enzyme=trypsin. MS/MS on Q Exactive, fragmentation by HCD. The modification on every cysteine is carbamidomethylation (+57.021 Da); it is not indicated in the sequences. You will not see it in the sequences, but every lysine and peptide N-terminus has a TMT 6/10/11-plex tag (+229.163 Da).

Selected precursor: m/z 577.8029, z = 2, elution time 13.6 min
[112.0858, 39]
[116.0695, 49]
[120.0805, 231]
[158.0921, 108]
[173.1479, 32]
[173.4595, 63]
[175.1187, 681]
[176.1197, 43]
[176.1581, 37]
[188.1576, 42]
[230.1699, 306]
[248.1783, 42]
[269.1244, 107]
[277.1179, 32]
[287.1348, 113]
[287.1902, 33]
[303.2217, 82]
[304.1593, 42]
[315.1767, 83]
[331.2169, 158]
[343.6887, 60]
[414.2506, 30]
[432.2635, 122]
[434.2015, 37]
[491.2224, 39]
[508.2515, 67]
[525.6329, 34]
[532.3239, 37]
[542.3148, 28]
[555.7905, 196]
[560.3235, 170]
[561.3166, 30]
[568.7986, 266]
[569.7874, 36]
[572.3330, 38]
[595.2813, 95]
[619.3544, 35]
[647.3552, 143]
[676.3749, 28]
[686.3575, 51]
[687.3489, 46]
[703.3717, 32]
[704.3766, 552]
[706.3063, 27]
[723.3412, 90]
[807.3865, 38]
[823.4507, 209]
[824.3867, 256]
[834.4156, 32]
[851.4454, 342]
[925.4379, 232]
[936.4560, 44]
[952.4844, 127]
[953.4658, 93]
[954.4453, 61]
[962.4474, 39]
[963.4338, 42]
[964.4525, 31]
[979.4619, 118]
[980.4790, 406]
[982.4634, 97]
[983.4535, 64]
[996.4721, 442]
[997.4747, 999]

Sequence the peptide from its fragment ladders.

The precursor is at m/z 577.8029, its charge is 2+, and its neutral mass is 1153.591 Da.

y series, read from the C-terminus, beginning at water plus a proton (19.018):
y1 175.1187: +156.1009 = R
y2 304.1593: +129.0406 = E
y4 508.2515: +204.0922 = tentatively F + G, order unknown
y5 595.2813: +87.0298 = S
y6 723.3412: +128.0599 = Q
y7 824.3867: +101.0455 = T
Mass difference, last y ion to MH+: 330.21 = T with the terminal +229.16

Reading the b ions from the N-terminus, with a proton (1.007) as the start:
b1 331.2169: +330.2096 = T with the terminal +229.16
b2 432.2635: +101.0466 = T
b3 560.3235: +128.0600 = Q
b4 647.3552: +87.0317 = S
b5 704.3766: +57.0214 = G
b6 851.4454: +147.0688 = F
b7 980.4790: +129.0336 = E
The gap from the last b ion to the whole peptide (MH+, less water) is 156.11, which corresponds to R

For the matched peptide, TTQSGFER, the calculated mass is 1153.593 Da.

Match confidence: firm
Assignments:
112.09  imm R-NH3
120.08  imm F
158.09  y1-NH3
175.12  y1
176.12  y1 13C
230.17  intact tag
277.12  int. FE
287.13  y2-NH3
303.22  a1
304.16  y2
331.22  b1
414.25  b2-H2O
432.26  b2
434.20  y3-NH3
491.22  y4-NH3
508.25  y4
532.32  a3
542.31  b3-H2O
560.32  b3
568.80  precursor-H2O++
595.28  y5
647.36  b4
687.35  b5-NH3
704.38  b5
723.34  y6
823.45  a6
824.39  y7
834.42  b6-NH3
851.45  b6
980.48  b7